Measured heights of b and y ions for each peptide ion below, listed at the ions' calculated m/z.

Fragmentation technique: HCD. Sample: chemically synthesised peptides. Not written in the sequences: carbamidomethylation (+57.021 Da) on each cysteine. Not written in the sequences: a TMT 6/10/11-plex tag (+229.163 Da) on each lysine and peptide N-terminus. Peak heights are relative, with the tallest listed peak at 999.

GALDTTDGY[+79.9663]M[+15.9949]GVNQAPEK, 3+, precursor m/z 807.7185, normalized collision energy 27
301.689(110) (y3 2+) / 337.208(30) (y4 2+) / 376.276(70) (y1) /
458.258(20) (y6 2+) / 471.313(40) (b3) / 505.318(30) (y2) /
586.340(50) (b4) / 602.371(999) (y3) / 609.821(30) (y9 2+) /
673.408(260) (y4) / 687.387(50) (b5) / 788.435(60) (b6) /
801.467(50) (y5) / 903.462(110) (b7) / 915.510(170) (y6) /
960.484(40) (b8) / 1203.513(100) (b9) / 1350.549(50) (b10) /
1407.570(30) (b11) / 1506.639(100) (b12)

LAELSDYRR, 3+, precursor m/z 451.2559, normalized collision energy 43
166.114(30) (y2 2+) / 175.119(579) (y1) / 247.645(999) (y3 2+) /
305.159(20) (y4 2+) / 331.220(20) (y2) / 343.254(370) (b1) /
348.675(30) (y5 2+) / 405.217(70) (y6 2+) / 414.291(440) (b2) /
469.738(10) (y7 2+) / 494.283(40) (y3) / 505.257(40) (y8 2+) /
543.334(400) (b3) / 656.418(40) (b4) / 696.342(10) (y5) /
743.450(10) (b5) / 858.477(40) (b6)

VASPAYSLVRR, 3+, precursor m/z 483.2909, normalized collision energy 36
175.119(879) (y1) / 215.648(20) (y3 2+) / 272.190(50) (y4 2+) /
315.706(100) (y5 2+) / 329.239(180) (b1) / 331.220(60) (y2) /
397.238(110) (y6 2+) / 400.276(220) (b2) / 430.288(90) (y3) /
481.283(180) (y8 2+) / 487.308(999) (b3) / 524.799(100) (y9 2+) /
543.373(80) (y4) / 560.317(300) (y10 2+) / 630.405(200) (y5) /
637.377(360) (b10 2+) / 655.398(839) (b5) / 793.468(110) (y6) /
818.461(100) (b6) / 864.505(30) (y7) / 905.493(110) (b7) /
961.558(70) (y8) / 1018.577(40) (b8) / 1048.590(20) (y9) /
1117.646(50) (b9) / 1119.627(60) (y10)